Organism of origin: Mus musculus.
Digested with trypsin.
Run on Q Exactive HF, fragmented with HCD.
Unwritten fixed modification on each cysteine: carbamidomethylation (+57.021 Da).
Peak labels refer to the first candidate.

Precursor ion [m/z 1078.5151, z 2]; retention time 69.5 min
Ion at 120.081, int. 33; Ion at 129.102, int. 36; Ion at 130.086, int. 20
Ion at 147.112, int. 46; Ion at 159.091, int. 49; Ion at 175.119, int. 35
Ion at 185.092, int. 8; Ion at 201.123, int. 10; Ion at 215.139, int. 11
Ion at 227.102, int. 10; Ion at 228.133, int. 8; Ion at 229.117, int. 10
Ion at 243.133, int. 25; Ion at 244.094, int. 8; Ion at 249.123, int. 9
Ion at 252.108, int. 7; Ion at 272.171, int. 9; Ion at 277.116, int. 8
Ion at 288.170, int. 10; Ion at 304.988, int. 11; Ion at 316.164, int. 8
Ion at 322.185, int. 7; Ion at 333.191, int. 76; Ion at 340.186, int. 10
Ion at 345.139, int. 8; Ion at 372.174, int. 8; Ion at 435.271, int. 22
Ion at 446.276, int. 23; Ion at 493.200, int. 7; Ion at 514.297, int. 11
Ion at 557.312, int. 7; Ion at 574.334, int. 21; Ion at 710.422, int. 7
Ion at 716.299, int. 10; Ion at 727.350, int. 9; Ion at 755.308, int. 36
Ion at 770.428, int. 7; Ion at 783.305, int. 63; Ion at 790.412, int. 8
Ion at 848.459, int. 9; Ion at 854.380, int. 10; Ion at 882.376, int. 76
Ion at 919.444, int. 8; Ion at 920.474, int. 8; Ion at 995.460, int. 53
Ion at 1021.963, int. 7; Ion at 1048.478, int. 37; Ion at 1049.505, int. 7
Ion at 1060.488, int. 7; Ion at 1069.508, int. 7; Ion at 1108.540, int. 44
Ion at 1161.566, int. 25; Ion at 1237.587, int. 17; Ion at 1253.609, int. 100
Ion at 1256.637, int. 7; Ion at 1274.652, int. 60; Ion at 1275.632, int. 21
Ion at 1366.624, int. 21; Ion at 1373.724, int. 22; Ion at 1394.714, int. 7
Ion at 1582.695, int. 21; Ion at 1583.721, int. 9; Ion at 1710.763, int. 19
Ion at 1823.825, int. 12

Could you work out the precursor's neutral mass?
Evaluating 2 × (m/z − 1.00728) gives 2155.016 Da.

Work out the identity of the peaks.
ion	m/z
y1+	147.112
y2+	333.191
y3+	446.276
y4+	574.334
y6+	790.412
y7+	919.444
y8+	1048.478
y9+	1161.566
y10+	1274.652
y11+	1373.724
y16++	1021.963
b2+	243.133
b3+	372.174
b6+	783.305
b7+	882.376
b8+	995.460
b9+	1108.540
b10+	1237.587
b11+	1366.624
b13+	1582.695
b14+	1710.763
b15+	1823.825
y1-H2O+	129.102
y1-NH3+	130.086
y2-NH3+	316.164
y4-NH3+	557.312
y10-H2O+	1256.637
a2+	215.139
a6+	755.308
a7+	854.380
precursor-H2O++	1069.508
int(NH)	252.108
int(TDQ)	345.139
immonium W	159.091

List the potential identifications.
IEECNHVLIEETDQLWK
Posterior probability: 0.99

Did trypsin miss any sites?
It has none.

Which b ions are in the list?
b2, b3, b6, b7, b8, b9, b10, b11, b13, b14 and b15.

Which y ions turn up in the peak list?
y1, y2, y3, y4, y6, y7, y8, y9, y10, y11 and y16.

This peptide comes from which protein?
Elongin-A (Eloa, Q8CB77), residues 591 to 607.